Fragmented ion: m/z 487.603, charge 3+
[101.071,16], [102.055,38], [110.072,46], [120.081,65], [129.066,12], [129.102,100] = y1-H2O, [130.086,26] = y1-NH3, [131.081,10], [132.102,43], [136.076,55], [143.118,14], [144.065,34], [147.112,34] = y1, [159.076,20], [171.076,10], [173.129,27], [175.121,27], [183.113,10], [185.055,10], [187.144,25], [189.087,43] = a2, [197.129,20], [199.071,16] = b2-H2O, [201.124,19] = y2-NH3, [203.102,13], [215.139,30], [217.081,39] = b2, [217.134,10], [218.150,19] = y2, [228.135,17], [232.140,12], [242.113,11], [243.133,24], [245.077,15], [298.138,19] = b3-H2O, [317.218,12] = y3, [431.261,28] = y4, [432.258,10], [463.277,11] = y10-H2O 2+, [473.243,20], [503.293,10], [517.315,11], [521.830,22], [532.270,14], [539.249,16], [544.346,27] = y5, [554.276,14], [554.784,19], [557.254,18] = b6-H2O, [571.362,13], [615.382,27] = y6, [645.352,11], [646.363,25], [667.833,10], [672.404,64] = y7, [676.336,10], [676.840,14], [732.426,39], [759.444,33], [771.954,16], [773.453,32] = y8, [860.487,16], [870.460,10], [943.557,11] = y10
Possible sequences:
1. DTVTTGLTGALNVAK (confidence 0.50)
2. DTVTTGLTGAINVAK (confidence 0.50)
I/L variants: identical fragment masses.

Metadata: The sample under study is from Mus musculus. The sample: genotype: wild type; material: bladder; extract: integral membrane fraction (carbonate-extracted); time: adult. The digestion used trypsin.